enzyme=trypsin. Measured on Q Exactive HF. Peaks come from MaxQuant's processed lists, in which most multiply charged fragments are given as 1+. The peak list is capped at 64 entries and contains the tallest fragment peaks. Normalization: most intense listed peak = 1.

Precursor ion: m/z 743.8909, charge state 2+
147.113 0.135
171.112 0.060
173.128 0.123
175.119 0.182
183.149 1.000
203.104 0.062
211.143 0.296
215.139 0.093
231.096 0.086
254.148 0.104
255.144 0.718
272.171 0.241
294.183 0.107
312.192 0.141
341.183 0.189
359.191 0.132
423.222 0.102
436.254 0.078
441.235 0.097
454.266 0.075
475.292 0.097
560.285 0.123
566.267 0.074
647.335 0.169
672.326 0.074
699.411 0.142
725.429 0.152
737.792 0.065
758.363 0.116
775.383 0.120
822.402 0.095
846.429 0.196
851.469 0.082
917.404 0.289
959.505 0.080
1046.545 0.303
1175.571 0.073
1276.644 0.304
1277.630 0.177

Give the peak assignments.
y1 +K (147.113), y4 +NTI (475.292), y6 +GD (647.335), y7 +Q (775.383), y8 +A (846.429), y9 +L (959.505), y10 +S (1046.545), y11 +E (1175.571), y12 +T (1276.644), b2 +PI (211.143), b3 +T (312.192), b4 +E (441.235), y7-NH3 (758.363), b3-H2O (294.183), b4-H2O (423.222), a2 (183.149), internal TE-CO (203.104), internal IT (215.139), internal TE (231.096)

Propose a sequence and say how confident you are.
PITESLAQGDNTIK (confidence 99%)

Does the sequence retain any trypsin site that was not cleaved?
None present.

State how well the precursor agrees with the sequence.
Error in ppm: -0.2 (calculated m/z 743.8910).

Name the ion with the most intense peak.
The signal at m/z 183.149 corresponds to a2, namely the first 2 residues (PI), charge 1+, minus CO.